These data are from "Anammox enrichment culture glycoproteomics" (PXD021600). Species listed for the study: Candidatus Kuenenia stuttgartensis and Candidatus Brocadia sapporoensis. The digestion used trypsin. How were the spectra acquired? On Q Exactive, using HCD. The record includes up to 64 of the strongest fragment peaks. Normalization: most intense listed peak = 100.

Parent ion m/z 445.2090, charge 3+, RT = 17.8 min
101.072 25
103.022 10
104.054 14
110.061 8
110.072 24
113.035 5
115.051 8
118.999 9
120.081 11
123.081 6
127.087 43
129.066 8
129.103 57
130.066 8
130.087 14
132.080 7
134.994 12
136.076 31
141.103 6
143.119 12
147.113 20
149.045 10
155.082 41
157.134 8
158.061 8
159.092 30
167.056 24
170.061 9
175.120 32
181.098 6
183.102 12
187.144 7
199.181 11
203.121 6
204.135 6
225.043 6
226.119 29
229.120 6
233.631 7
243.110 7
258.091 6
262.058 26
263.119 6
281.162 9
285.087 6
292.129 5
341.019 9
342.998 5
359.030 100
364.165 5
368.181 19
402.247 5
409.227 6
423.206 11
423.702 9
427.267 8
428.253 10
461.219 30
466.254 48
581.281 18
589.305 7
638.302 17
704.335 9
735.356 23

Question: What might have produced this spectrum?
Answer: GPAMGGQPGN(deam)GPHR 99%

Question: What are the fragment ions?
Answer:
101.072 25 immonium Q
103.022 10 unassigned
104.054 14 immonium M
110.061 8 unassigned
110.072 24 immonium H
113.035 5 unassigned
115.051 8 unassigned
118.999 9 unassigned
120.081 11 unassigned
123.081 6 unassigned
127.087 43 a2+
129.066 8 unassigned
129.103 57 unassigned
130.066 8 unassigned
130.087 14 unassigned
132.080 7 unassigned
134.994 12 unassigned
136.076 31 unassigned
141.103 6 unassigned
143.119 12 unassigned
147.113 20 unassigned
149.045 10 unassigned
155.082 41 b2+
157.134 8 unassigned
158.061 8 unassigned
159.092 30 unassigned
167.056 24 unassigned
170.061 9 unassigned
175.120 32 y1+
181.098 6 unassigned
183.102 12 unassigned
187.144 7 unassigned
199.181 11 unassigned
203.121 6 unassigned
204.135 6 unassigned
225.043 6 unassigned
226.119 29 b3+
229.120 6 unassigned
233.631 7 y4++
243.110 7 internal GGQ
258.091 6 unassigned
262.058 26 unassigned
263.119 6 unassigned
281.162 9 unassigned
285.087 6 unassigned
292.129 5 unassigned
341.019 9 unassigned
342.998 5 unassigned
359.030 100 unassigned
364.165 5 unassigned
368.181 19 y7++
402.247 5 unassigned
409.227 6 unassigned
423.206 11 unassigned
423.702 9 y8-NH3++
427.267 8 unassigned
428.253 10 unassigned
461.219 30 unassigned
466.254 48 y4+
581.281 18 y5+
589.305 7 unassigned
638.302 17 y6+
704.335 9 unassigned
735.356 23 y7+

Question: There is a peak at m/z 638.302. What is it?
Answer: m/z 638.302, ion y6+, the last 6 residues (GNGPHR), charge 1+.